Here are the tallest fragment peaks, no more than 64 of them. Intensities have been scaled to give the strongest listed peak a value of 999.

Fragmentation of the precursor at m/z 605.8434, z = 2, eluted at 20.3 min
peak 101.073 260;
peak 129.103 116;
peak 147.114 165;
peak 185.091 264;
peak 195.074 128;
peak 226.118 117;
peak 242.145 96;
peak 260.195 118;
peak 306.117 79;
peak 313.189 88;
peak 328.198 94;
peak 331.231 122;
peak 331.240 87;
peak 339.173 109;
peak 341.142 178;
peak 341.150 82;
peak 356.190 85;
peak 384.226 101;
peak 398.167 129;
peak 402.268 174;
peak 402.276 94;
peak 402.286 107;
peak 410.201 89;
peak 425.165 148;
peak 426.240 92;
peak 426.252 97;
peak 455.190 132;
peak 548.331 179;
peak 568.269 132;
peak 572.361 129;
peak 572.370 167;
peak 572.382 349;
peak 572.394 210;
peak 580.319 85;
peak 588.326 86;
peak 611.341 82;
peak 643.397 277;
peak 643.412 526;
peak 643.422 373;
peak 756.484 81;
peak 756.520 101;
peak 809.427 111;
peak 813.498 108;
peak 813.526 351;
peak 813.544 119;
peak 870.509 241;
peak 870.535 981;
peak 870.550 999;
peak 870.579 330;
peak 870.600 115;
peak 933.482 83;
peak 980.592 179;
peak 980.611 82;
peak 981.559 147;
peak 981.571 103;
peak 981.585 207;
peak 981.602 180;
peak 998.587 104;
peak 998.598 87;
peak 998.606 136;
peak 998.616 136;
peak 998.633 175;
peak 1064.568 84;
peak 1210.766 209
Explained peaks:
- y1, 147.114
- y2, 260.195
- y3, 331.231
- y4, 402.268
- y6, 572.382
- y7, 643.412
- y8, 756.484
- y9, 813.526
- y10, 870.535
- y11, 998.598
- y12^2, 548.331
- b3, 341.142
- b4, 398.167
- b5, 455.190
- b6, 568.269
- b9, 809.427
- b12, 1064.568
- y1-H2O, 129.103
- y11-NH3, 981.571
- b2-H2O, 195.074
- b11-H2O, 933.482
- a2, 185.091
- int. AGIA, 313.189
- int. QGGL, 356.190
Putative peptide: DPQGGLAGIAAIK, probability 99%
Modified residues: none | Calculated monoisotopic mass: 1209.6717 Da | Precursor mass error: +0.4 ppm | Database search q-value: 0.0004 | Source protein: HLA class II histocompatibility antigen, DO alpha chain (HLA-DOA, P06340) | Residues: 81-93 | Taxon: Homo sapiens | Neutral mass: 1209.672 Da | Residues whose order the peaks leave open: G8-I9

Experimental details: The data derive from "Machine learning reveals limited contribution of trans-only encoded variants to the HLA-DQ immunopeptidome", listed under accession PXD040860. Organism of origin: Homo sapiens. The sample: run type: fraction series; strain: IHW09090; material: HLA-homozygous B lymphoblastoid cells; medium: RPMI with 15% fetal bovine serum and sodium pyruvate; extract: HLA-DQ-bound peptides (SPVL3 antibody affinity eluate); fraction: RP-HPLC fraction 20. Data were acquired on peptides that had not been treated with a protease. The measurements were made on TripleTOF 5600.